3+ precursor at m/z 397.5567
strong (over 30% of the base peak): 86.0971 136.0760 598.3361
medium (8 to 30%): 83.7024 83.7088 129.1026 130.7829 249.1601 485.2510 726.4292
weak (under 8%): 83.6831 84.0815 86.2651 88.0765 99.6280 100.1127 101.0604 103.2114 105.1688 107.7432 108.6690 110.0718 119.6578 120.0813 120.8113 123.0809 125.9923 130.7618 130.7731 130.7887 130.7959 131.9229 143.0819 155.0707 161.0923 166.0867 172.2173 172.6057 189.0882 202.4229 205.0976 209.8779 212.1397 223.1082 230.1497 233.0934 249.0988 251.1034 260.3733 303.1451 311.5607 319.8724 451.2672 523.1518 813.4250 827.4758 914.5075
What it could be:
* IYSTKLYRF | 0.99
Modifications: none; Calculated mass: 1189.6495 Da; Mass error: -1.1 ppm; Source protein: BTB/POZ domain-containing protein 10 (BTBD10, Q9BSF8); Position in protein: 337-345; Observed mass: 1189.648 Da
Peaks accounted for: 86.10 (imm L/I) | 598.34 (y4) | 136.08 (imm Y) | 726.43 (y5) | 485.25 (y3) | 249.16 (a2) | 223.11 (internal YS-CO) | 827.48 (y6) | 914.51 (y7) | 84.08 (imm K-NH3) | 120.08 (imm F) | 161.09 (internal ST-CO) | 212.14 (internal TK-H2O) | 251.10 (internal YS) | 233.09 (internal YS-H2O) | 166.09 (y1) | 189.09 (internal ST) | 230.15 (internal TK)

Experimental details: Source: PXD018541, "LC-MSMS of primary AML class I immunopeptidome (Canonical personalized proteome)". The sample material stems from Homo sapiens. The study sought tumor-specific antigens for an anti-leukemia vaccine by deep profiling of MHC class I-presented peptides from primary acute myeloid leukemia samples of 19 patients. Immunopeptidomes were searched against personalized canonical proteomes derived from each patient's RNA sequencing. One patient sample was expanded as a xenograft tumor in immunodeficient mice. There was no protease digestion in this experiment. MS used: Q Exactive HF.